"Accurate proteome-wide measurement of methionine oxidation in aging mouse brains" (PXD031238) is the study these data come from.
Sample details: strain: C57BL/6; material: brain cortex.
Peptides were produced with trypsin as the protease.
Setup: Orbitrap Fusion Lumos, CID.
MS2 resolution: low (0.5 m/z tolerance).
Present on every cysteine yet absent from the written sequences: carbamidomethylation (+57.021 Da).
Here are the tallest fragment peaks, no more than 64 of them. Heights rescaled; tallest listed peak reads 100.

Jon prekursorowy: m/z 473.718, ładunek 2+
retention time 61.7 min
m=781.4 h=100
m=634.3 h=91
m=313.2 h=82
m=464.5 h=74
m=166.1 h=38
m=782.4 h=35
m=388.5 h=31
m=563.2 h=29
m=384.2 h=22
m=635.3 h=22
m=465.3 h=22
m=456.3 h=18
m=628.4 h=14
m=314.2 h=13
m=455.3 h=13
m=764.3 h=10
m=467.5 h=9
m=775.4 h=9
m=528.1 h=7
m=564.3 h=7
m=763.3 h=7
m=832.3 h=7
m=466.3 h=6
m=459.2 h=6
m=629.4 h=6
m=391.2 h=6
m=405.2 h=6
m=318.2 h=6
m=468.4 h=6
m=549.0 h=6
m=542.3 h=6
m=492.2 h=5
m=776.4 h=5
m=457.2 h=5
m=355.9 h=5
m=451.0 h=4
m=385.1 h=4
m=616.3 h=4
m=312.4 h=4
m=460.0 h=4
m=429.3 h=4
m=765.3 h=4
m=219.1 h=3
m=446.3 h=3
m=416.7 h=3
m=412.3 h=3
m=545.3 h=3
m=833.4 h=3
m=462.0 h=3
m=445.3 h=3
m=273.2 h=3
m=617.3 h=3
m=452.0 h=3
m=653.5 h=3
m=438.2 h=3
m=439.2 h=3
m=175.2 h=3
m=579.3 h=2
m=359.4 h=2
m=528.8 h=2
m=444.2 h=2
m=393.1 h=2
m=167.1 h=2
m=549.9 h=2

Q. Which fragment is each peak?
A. 166.1 = y1 | 313.2 = y2 | 384.2 = y3 | 455.3 = y4 | 542.3 = y5 | 405.2 = b3 | 492.2 = b4 | 563.2 = b5 | 634.3 = b6 | 781.4 = b7 | 545.3 = b5-H2O | 616.3 = b6-H2O | 763.3 = b7-H2O | 764.3 = b7-NH3 | 464.5 = p-H2O++ | 385.1 = y3 M+1 | 564.3 = b5 M+1 | 635.3 = b6 M+1 | 765.3 = b7-NH3 M+1 | 782.4 = b7 M+1

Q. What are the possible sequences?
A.
1. FEQSAAFF, probability 99%

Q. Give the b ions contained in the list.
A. b3, b4, b5, b6 and b7.

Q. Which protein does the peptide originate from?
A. DmX-like protein 2 (Dmxl2, Q8BPN8), residues 1720 to 1727.